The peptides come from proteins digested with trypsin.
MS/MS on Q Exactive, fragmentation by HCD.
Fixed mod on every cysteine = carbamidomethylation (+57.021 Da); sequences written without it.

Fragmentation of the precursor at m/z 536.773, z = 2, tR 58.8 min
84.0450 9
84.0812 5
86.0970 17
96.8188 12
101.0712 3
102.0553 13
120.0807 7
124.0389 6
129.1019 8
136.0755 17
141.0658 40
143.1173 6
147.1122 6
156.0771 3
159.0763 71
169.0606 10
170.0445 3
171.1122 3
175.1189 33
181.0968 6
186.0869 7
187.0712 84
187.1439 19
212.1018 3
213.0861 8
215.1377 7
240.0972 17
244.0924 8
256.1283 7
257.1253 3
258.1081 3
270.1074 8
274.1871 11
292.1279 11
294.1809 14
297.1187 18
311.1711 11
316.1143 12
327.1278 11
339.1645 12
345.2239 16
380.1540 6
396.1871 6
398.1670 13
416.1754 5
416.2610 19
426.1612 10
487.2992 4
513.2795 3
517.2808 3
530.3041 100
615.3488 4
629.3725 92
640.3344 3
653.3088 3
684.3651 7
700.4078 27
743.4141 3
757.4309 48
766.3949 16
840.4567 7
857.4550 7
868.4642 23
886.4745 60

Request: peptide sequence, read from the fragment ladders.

Neutral mass 1071.531 Da (precursor m/z 536.773, 2+).

Reading the y ions from the C-terminus, with water plus a proton (19.018) as the start:
y1 175.1189: +156.1011 = R
y2 274.1871: +99.0682 = V
y3 345.2239: +71.0368 = A
y4 416.2610: +71.0371 = A
y5 530.3041: +114.0431 = N
y6 629.3725: +99.0684 = V
y7 700.4078: +71.0353 = A
y8 757.4309: +57.0231 = G
y9 886.4745: +129.0436 = possibly E
Gap between the last y ion and the whole peptide (MH+): 186.06 = a gap that could be W, or A + D, or E + G

The b series goes from the N-terminus, and its starting value is a proton (1.007):
b 187.0712: +186.0639 = a gap that could be W, or A + D, or E + G
b 316.1143: +129.0431 = possibly E

Sequence with mass gaps: <186.0639><129.0431>GAVNAAVR.

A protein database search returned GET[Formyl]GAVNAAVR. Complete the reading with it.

Gap 186.0639 -> GE (186.064)
Gap 129.0431 -> T[Formyl] (129.043)
Peptide mass: 1071.531 Da (calculated).

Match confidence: 0.90
Fragment matches: 175.1189 y1, 274.1871 y2, 345.2239 y3, 416.2610 y4, 530.3041 y5, 629.3725 y6, 700.4078 y7, 757.4309 y8, 886.4745 y9, 187.0712 b2, 316.1143 b3, 513.2795 y5-NH3, 868.4642 y9-H2O, 169.0606 b2-H2O, 426.1612 b5-H2O, 159.0763 a2, 143.1173 int(AV-CO), 171.1122 int(AV), 186.0869 int(NA), 240.0972 int(T[Formyl]GA-H2O), 257.1253 int(NAA), 258.1081 int(T[Formyl]GA), 84.0450 immonium E-H2O, 102.0553 immonium E